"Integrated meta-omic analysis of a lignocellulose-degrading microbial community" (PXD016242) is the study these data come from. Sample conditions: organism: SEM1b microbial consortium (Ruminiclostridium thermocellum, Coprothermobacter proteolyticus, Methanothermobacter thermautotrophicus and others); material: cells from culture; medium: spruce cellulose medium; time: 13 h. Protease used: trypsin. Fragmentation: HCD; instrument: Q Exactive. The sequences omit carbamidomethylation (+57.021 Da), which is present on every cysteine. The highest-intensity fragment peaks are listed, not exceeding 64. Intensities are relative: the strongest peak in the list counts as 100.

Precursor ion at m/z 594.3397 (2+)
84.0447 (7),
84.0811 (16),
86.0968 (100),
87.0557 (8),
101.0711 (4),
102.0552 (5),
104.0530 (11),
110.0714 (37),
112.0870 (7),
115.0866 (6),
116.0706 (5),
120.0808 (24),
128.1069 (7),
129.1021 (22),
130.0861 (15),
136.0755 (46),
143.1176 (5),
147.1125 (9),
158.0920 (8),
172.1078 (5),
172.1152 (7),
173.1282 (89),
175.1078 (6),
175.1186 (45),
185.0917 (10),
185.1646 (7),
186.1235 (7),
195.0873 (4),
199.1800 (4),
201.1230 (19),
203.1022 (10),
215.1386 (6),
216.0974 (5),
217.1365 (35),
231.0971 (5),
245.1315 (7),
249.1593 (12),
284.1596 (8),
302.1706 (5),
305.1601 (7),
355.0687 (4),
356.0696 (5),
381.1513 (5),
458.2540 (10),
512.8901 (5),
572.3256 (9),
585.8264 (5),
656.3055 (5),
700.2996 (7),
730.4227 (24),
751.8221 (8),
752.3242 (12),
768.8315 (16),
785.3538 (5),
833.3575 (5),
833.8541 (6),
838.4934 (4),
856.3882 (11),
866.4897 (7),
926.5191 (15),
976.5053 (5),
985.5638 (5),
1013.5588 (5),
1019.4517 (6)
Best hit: MIGRPTPLFR
Est. probability: 90%
Calculated monoisotopic mass: 1186.6645 Da
Precursor error: +0.3 ppm
Bond coverage: 4 of 9
From protein: Tryptophan synthase beta chain 2 (trpB2, O27520)
Annotation: 175.12 y1, 730.42 y6, 245.13 b2, 458.25 b4, 866.49 b8, 1013.56 b9, 158.09 y1-NH3, 305.16 y2-NH3, 926.52 y8-NH3, 217.14 a2, 838.49 a8, 985.56 a9, 585.83 parent-NH3++, 86.10 L/I immonium, 104.05 M immonium, 112.09 R-NH3 immonium, 120.08 F immonium